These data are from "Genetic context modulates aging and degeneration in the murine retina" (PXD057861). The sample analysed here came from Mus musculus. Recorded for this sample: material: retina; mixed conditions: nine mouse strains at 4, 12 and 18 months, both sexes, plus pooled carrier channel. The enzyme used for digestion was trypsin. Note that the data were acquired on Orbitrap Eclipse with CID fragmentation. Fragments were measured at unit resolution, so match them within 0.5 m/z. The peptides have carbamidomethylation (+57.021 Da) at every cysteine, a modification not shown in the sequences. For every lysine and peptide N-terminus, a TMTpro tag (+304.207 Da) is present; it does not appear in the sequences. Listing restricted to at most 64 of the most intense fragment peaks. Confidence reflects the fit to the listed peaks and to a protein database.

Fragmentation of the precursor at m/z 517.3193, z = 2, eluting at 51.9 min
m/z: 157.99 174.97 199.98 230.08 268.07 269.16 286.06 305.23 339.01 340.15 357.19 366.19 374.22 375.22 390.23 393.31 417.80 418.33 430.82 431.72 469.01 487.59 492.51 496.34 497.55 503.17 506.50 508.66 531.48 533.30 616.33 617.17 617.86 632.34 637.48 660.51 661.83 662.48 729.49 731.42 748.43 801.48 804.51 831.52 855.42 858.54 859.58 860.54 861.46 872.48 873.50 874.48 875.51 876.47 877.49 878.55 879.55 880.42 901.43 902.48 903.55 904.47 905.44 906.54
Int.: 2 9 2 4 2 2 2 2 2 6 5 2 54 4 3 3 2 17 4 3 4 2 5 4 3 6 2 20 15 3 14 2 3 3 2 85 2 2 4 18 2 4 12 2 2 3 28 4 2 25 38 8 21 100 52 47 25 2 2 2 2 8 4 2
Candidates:
#1 LLEAAGR (secure, 98%)
PTMs: only the fixed ones; Formula: C39[13C]7H81N11[15N]2O13; Theoretical neutral mass: 1032.6252 Da; Matched intensity: 40%; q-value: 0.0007; Protein: Cation channel sperm-associated targeting subunit tau (C2cd6, A0A5F8MPU3); Protein positions: 1295-1301; Protein's organism: Mus musculus
Fragment matches:
- y1, 174.97
- y3-NH3, 286.06
- y4-NH3, 357.19
- y4, 374.22
- y4 isotope, 375.22
- a1, 390.23
- b1, 418.33
- y5, 503.17
- prec-H2O++, 508.66
- b2, 531.48
- y6, 616.33
- y6 isotope, 617.17
- a3, 632.34
- b3, 660.51
- b4, 731.42
- a6, 831.52
- b6, 859.58
- b6 isotope, 860.54